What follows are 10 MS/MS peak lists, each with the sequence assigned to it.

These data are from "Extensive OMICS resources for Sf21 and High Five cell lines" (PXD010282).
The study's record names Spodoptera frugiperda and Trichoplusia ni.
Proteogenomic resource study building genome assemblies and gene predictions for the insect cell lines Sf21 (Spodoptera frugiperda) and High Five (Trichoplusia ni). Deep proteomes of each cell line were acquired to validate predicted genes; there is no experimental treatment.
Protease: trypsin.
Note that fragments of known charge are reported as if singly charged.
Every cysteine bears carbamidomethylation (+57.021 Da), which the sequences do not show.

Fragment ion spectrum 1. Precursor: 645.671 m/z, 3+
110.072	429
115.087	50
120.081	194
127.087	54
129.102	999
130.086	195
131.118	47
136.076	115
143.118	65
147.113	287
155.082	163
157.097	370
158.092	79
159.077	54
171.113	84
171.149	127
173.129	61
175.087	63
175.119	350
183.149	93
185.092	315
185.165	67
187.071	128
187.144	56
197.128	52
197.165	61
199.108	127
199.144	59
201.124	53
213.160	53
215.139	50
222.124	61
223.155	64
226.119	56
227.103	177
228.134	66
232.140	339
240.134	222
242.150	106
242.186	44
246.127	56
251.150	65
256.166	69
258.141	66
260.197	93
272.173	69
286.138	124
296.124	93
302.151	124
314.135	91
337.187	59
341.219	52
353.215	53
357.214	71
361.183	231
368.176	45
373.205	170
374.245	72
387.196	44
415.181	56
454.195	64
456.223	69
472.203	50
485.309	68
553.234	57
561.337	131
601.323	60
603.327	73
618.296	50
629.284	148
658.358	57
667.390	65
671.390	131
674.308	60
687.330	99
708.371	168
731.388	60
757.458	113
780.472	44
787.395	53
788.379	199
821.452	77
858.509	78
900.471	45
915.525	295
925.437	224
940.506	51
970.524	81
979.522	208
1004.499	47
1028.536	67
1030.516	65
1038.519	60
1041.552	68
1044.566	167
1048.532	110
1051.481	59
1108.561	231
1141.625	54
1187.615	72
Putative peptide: (-17.03)-QKPGFATIAIHTGQEPEK
Estimated probability: 0.90
Peak labels: {"129.10": "y1-H2O", "110.07": "imm(H)", "147.11": "y1", "925.44": "y8", "240.13": "b2", "788.38": "y7", "130.09": "y1-NH3", "120.08": "imm(F)", "373.21": "y3", "708.37": "b14-H2O^2", "302.15": "int PGF", "687.33": "y6", "357.21": "int ATIA", "222.12": "b2-H2O", "1038.52": "y9", "337.19": "b3"}

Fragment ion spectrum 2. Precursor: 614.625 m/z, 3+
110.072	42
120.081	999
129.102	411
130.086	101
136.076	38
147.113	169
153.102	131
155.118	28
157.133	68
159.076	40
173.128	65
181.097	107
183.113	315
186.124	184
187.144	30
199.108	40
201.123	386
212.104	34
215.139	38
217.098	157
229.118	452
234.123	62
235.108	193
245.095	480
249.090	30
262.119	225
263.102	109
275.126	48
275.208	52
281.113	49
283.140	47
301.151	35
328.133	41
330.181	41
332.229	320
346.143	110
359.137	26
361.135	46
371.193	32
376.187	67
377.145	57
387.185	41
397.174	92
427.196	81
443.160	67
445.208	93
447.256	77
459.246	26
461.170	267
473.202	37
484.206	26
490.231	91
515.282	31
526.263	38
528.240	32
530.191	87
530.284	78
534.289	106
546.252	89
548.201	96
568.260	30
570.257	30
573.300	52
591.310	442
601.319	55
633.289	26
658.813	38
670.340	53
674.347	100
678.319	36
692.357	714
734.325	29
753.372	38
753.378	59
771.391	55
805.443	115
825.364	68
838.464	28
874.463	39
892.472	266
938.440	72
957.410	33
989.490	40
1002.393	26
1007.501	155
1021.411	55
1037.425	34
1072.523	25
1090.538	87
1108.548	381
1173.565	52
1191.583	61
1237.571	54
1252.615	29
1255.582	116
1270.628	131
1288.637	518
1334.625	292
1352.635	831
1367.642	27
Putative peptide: LDFNPM(+15.99)TDSLTGSDGKK
Estimated probability: 0.99
Peak labels: {"120.08": "imm(F)", "1352.64": "y13", "692.36": "y7", "1288.64": "y13-CH4SO", "245.10": "int PM(+15.99)", "229.12": "b2", "591.31": "y6", "129.10": "y1-H2O", "201.12": "a2", "1108.55": "y11", "332.23": "y3", "1334.63": "y13-H2O", "461.17": "int PM(+15.99)TD", "892.47": "y9", "262.12": "int FN", "235.11": "int DF-CO", "186.12": "int GK", "147.11": "y1", "217.10": "int PM(+15.99)-CO", "1007.50": "y10", "1255.58": "y12", "805.44": "y8", "346.14": "int PM(+15.99)T", "263.10": "int DF", "534.29": "y5", "130.09": "y1-NH3", "674.35": "y7-H2O", "548.20": "int PM(+15.99)TDS", "490.23": "b4", "1090.54": "y11-H2O", "447.26": "y4", "376.19": "b3", "234.12": "int FN-CO", "1191.58": "y12-CH4SO", "377.15": "int DFN", "1237.57": "y12-H2O", "275.21": "y2", "573.30": "y6-H2O", "361.14": "int TGSD", "328.13": "int PM(+15.99)T-H2O", "989.49": "y10-H2O", "159.08": "int TG", "874.46": "y9-H2O", "215.14": "int LT", "473.20": "b4-NH3", "301.15": "int DGK", "1037.43": "b9", "212.10": "int NP", "249.09": "int M(+15.99)T", "570.26": "b5-NH3", "187.14": "int LT-CO", "734.33": "b6", "359.14": "int NPM(+15.99)"}

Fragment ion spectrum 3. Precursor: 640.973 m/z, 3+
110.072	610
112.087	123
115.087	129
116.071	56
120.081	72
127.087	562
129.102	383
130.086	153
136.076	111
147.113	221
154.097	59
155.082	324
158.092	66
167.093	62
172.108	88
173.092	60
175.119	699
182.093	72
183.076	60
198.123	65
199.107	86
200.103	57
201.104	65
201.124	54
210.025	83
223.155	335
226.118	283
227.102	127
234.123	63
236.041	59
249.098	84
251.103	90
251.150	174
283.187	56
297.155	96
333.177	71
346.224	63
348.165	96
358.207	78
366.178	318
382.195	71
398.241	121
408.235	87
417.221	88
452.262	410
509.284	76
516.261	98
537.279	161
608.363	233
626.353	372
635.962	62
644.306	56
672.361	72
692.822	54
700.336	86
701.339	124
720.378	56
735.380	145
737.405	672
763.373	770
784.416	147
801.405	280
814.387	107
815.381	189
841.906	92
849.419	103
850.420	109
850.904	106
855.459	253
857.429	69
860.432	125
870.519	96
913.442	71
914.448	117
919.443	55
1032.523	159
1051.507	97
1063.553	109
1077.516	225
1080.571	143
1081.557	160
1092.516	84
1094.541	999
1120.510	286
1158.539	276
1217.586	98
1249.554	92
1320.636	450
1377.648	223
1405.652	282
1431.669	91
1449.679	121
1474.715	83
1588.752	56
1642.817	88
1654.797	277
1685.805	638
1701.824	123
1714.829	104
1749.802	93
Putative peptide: GPPREPEPMEERPPM(+15.99)R
Estimated probability: 0.99
Peak labels: {"1094.54": "y9-CH4SO", "763.37": "b7", "175.12": "y1", "737.41": "y6-CH4SO", "127.09": "a2", "1320.64": "y11-CH4SO", "452.26": "y4-CH4SO", "155.08": "b2", "1120.51": "b10", "1405.65": "b12", "801.41": "y6", "1158.54": "y9", "608.36": "y5-CH4SO", "537.28": "b5", "735.38": "a7", "860.43": "b8", "112.09": "imm(R-NH3)", "1449.68": "y12-CH4SO", "516.26": "y4", "1749.80": "y14-NH3", "1249.55": "b11", "408.24": "b4", "1092.52": "a10", "509.28": "a5", "672.36": "y5", "382.20": "b7^2", "158.09": "y1-NH3", "234.12": "b3-H2O", "692.82": "y11^2"}

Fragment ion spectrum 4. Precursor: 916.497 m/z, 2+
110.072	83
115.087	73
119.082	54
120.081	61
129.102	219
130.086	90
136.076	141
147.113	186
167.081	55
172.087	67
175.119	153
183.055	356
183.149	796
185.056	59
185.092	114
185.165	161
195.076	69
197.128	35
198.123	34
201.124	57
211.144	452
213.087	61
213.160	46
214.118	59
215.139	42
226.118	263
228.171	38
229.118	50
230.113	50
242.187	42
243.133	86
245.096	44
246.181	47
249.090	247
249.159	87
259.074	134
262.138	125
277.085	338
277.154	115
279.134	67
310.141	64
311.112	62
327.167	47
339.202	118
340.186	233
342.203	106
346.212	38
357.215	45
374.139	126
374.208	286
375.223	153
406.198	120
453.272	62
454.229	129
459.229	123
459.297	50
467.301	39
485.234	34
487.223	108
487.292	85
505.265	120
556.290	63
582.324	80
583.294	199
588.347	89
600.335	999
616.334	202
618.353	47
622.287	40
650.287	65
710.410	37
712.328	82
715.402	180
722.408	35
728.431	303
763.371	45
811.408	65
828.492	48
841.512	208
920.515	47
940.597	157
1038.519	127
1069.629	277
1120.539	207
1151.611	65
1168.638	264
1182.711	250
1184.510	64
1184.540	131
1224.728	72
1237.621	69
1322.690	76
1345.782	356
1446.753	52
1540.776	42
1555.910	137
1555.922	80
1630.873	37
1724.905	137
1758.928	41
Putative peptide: M(+15.99)EPIYLEVIKPQIDK
Estimated probability: 0.99
Peak labels: {"600.34": "y5", "1345.78": "y11", "277.09": "b2", "728.43": "y6", "374.21": "int PIY", "1069.63": "y9", "1182.71": "y10", "249.09": "a2", "340.19": "int EPI", "129.10": "y1-H2O", "841.51": "y7", "616.33": "int PIYLE", "147.11": "y1", "715.40": "int PIYLEV", "375.22": "y3", "136.08": "imm(Y)", "1555.91": "y13", "259.07": "b2-H2O", "454.23": "int PQID", "374.14": "b3", "262.14": "y2", "459.23": "a4", "406.20": "int YLE", "505.27": "int YLEV", "339.20": "int PQI", "487.22": "b4", "342.20": "int LEV", "130.09": "y1-NH3", "487.29": "int PIYL", "582.32": "y5-H2O", "650.29": "b5", "310.14": "b3-CH4SO", "213.09": "b2-CH4SO", "763.37": "b6", "357.22": "y3-H2O", "622.29": "a5", "467.30": "int IKPQ"}

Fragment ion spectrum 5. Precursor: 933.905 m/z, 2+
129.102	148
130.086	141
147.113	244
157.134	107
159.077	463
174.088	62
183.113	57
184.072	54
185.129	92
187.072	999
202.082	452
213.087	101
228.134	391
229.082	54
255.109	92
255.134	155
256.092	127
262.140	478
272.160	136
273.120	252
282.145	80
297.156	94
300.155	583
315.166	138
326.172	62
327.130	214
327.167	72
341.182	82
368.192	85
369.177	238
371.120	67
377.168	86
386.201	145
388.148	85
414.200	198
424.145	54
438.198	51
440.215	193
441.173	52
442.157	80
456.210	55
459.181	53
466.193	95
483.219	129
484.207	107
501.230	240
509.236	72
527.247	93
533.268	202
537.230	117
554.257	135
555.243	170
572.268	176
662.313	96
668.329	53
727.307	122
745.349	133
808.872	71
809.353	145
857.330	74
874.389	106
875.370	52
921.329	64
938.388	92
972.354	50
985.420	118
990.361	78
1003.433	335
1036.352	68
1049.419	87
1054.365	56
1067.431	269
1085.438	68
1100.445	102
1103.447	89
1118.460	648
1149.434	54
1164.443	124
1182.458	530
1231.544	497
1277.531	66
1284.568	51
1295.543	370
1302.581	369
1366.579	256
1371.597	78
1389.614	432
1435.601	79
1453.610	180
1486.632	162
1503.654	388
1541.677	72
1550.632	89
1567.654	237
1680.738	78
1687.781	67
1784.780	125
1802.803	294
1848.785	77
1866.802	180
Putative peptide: DALNSAIDEEM(+15.99)ERDDK
Estimated probability: 0.99
Peak labels: {"187.07": "b2", "1118.46": "y9-CH4SO", "300.16": "b3", "1182.46": "y9", "1231.54": "y10-CH4SO", "262.14": "y2", "159.08": "a2", "202.08": "int NS", "1389.61": "y12-CH4SO", "228.13": "int LN", "1503.65": "y13-CH4SO", "1295.54": "y10", "1302.58": "y11-CH4SO", "1003.43": "y8-CH4SO", "1067.43": "y8", "1366.58": "y11", "273.12": "int NSA", "147.11": "y1", "501.23": "b5", "1567.65": "y13", "533.27": "y4", "414.20": "b4", "1453.61": "y12", "1866.80": "precursor", "572.27": "b6", "555.24": "b6-NH3", "129.10": "y1-H2O", "386.20": "a4", "809.35": "y6", "130.09": "y1-NH3", "315.17": "int LNS", "272.16": "a3", "554.26": "b6-H2O", "745.35": "y6-CH4SO", "483.22": "b5-H2O", "1164.44": "y9-H2O", "727.31": "y12^2", "484.21": "b5-NH3", "157.13": "int AL-CO", "874.39": "y7-CH4SO", "662.31": "y5", "297.16": "int LNS-H2O", "185.13": "int AL", "255.11": "int NSA-H2O", "938.39": "y7", "1550.63": "y13-NH3", "1049.42": "y8-H2O", "377.17": "y3", "282.15": "b3-H2O", "1435.60": "y12-H2O", "1680.74": "y14", "1541.68": "b14-CH4SO", "1687.78": "y15-CH4SO", "1277.53": "y10-H2O", "174.09": "int NS-CO", "184.07": "int NS-H2O", "668.33": "b7-NH3"}

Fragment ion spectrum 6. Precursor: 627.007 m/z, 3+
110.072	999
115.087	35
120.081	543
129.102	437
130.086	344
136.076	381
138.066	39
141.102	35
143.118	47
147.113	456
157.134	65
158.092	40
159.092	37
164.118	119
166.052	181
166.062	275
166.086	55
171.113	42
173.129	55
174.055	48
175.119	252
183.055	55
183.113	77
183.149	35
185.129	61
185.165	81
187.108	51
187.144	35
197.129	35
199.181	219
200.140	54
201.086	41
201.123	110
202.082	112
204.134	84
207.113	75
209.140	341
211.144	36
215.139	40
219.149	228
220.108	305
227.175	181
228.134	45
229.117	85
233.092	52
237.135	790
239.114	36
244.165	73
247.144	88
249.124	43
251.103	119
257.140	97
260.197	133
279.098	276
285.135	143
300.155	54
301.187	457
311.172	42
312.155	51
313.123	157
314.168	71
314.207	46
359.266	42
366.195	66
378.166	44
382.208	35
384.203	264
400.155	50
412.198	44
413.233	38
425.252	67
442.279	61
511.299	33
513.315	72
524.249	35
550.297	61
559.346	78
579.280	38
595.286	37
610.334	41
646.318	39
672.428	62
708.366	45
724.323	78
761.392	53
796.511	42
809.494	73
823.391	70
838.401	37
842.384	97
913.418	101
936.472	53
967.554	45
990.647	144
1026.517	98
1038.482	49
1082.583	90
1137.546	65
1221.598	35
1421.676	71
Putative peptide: VHFVSNIDGTHLAEVLK
Estimated probability: 0.99
Peak labels: {"110.07": "imm(H)", "237.14": "b2", "120.08": "imm(F)", "147.11": "y1", "129.10": "y1-H2O", "130.09": "y1-NH3", "209.14": "a2", "384.20": "b3", "260.20": "y2", "1082.58": "y10", "559.35": "y5", "809.49": "y7", "366.20": "b3-H2O", "672.43": "y6", "300.16": "int AEV", "967.55": "y9", "359.27": "y3", "595.29": "b11-H2O^2"}

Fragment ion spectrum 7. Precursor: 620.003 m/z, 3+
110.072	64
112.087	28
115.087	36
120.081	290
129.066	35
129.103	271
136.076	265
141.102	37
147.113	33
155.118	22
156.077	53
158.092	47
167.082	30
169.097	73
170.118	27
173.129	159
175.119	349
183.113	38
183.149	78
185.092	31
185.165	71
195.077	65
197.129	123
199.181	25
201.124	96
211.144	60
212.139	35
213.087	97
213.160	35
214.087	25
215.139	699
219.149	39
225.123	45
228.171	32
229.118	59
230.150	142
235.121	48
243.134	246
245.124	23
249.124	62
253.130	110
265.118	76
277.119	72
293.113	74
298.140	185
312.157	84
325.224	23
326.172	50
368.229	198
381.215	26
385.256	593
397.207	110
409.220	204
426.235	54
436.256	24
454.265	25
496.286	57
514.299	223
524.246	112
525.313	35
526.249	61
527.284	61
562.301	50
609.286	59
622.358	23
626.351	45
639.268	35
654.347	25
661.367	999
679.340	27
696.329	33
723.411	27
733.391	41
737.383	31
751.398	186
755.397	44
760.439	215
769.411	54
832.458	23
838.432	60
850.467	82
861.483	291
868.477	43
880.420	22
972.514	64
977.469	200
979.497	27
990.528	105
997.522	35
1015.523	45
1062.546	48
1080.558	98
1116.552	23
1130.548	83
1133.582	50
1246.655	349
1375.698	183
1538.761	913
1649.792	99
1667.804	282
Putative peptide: EITKPAEVETVFEPLR
Estimated probability: 0.99
Peak labels: {"661.37": "y5", "215.14": "a2", "385.26": "y3", "175.12": "y1", "861.48": "y7", "120.08": "imm(F)", "243.13": "b2", "514.30": "y4", "760.44": "y6", "368.23": "y3-NH3", "751.40": "b7-H2O", "298.14": "int PAE", "173.13": "int TV-CO", "230.15": "int TK", "397.21": "int PAEV", "990.53": "y8", "1080.56": "b10-H2O", "201.12": "int TV", "850.47": "b8-H2O", "183.15": "int PL-CO", "169.10": "int PA", "277.12": "int FE", "972.51": "y8-H2O", "249.12": "int FE-CO", "526.25": "int PAEVE", "211.14": "int PL", "229.12": "int EV", "496.29": "y4-H2O", "769.41": "b7", "426.24": "int KPAE", "326.17": "b3-H2O", "158.09": "y1-NH3", "225.12": "b2-H2O", "868.48": "b8", "183.11": "int TV-H2O", "141.10": "int PA-CO", "997.52": "b9", "212.14": "int TK-H2O", "737.38": "b13^2", "112.09": "imm(R-NH3)", "454.27": "b4-H2O", "622.36": "b6-H2O"}

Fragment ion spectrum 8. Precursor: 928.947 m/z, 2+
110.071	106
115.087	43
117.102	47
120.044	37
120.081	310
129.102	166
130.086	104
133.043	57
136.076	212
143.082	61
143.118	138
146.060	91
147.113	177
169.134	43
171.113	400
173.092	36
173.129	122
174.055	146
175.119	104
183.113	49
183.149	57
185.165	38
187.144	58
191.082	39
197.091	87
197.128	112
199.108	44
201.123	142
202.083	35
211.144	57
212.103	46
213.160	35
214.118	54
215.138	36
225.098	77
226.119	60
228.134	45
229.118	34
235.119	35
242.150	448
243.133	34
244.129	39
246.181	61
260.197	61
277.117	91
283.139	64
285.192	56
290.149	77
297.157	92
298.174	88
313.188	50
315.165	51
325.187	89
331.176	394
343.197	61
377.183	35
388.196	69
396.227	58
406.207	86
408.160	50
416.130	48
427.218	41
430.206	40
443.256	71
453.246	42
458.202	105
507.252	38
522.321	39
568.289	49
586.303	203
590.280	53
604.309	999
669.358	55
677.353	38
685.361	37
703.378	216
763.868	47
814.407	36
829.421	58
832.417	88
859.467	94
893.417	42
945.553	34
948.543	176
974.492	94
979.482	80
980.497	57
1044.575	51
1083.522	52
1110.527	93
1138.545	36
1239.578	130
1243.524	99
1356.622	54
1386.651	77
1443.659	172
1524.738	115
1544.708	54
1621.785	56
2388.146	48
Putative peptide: VAAATGFEMFEVPTGW(+15.99)K
Estimated probability: 0.99
Peak labels: {"604.31": "y5", "242.15": "b3", "171.11": "b2", "331.18": "y2-H2O", "120.08": "imm(F)", "703.38": "y6", "586.30": "y5-H2O", "147.11": "y1", "1443.66": "y12", "129.10": "y1-H2O", "201.12": "int EV-CO", "143.12": "a2", "1239.58": "y10", "197.13": "int VP", "458.20": "int PTGW(+15.99)", "130.09": "y1-NH3", "1110.53": "y9", "277.12": "int FE", "832.42": "y7", "298.17": "int VPT", "406.21": "y3", "979.48": "y8", "1386.65": "y11", "388.20": "y3-H2O", "143.08": "int AA", "226.12": "int AAT-H2O", "396.23": "b5-H2O", "285.19": "a4", "1544.71": "y13", "214.12": "int AAA", "315.17": "int AAAT", "408.16": "int FEM", "313.19": "b4", "199.11": "int PT", "115.09": "int AA-CO", "169.13": "int VP-CO", "453.25": "b6-H2O", "427.22": "int EVPT", "244.13": "int AAT", "507.25": "y4", "685.36": "y6-H2O", "814.41": "y7-H2O", "173.09": "int AT", "377.18": "int ATGF", "229.12": "int EV"}

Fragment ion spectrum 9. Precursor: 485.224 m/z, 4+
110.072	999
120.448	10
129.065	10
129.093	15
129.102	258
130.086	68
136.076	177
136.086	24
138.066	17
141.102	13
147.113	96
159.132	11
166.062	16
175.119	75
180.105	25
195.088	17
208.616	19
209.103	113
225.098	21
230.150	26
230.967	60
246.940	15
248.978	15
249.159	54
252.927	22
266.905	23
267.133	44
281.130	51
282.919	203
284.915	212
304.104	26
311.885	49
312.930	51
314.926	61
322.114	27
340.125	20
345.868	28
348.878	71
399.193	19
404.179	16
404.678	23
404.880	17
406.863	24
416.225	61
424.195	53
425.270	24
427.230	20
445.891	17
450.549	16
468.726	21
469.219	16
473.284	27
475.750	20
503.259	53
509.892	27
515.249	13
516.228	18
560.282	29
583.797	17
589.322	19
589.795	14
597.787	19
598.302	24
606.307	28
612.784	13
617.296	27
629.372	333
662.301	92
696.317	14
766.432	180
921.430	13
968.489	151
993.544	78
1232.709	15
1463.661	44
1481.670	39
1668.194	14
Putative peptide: HASQHTYIHM(+15.99)AHDVM(+15.99)K
Estimated probability: 0.90
Peak labels: {"110.07": "imm(H)", "129.10": "y1-H2O", "136.08": "imm(Y)", "209.10": "b2", "147.11": "y1", "662.30": "b6", "130.09": "y1-NH3", "424.20": "b4", "281.13": "b5^2", "1481.67": "b13-CH4SO", "230.15": "y2-CH4SO", "404.18": "b7-H2O^2", "921.43": "b8-NH3"}

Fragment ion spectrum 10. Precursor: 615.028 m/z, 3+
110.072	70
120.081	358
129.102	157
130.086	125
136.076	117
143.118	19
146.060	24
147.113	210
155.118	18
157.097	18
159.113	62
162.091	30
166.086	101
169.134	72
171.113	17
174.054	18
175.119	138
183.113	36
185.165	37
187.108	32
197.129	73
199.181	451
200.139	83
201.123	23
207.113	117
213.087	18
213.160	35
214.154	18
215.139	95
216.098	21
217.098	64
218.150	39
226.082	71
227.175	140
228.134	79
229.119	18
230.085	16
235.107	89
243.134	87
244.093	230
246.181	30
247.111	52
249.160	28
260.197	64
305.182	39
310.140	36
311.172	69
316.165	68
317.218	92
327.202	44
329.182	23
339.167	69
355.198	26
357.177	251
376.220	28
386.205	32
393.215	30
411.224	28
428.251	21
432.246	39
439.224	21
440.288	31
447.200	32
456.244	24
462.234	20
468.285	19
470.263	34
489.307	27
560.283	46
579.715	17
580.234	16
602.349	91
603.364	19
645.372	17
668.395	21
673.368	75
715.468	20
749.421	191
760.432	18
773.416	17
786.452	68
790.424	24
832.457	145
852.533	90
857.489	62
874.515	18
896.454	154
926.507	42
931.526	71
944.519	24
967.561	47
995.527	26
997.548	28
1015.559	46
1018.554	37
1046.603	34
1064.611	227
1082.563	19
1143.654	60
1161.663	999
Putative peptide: IIENLVPPDHLLLASAK
Estimated probability: 0.99
Peak labels: {"1161.66": "y11", "199.18": "a2", "357.18": "int IEN", "1064.61": "y10", "147.11": "y1", "129.10": "y1-H2O", "227.18": "b2", "130.09": "y1-NH3", "852.53": "y8", "200.14": "y2-H2O", "673.37": "int PPDHLL", "110.07": "imm(H)", "339.17": "int IEN-H2O", "1143.65": "y11-H2O", "967.56": "y9", "560.28": "int PPDHL", "327.20": "int NLV", "305.18": "y3", "218.15": "y2", "310.14": "int PPD", "1046.60": "y10-H2O", "470.26": "b4", "447.20": "int PPDH", "376.22": "y4", "489.31": "y5", "456.24": "int ENLV", "201.12": "y2-NH3", "715.47": "y7"}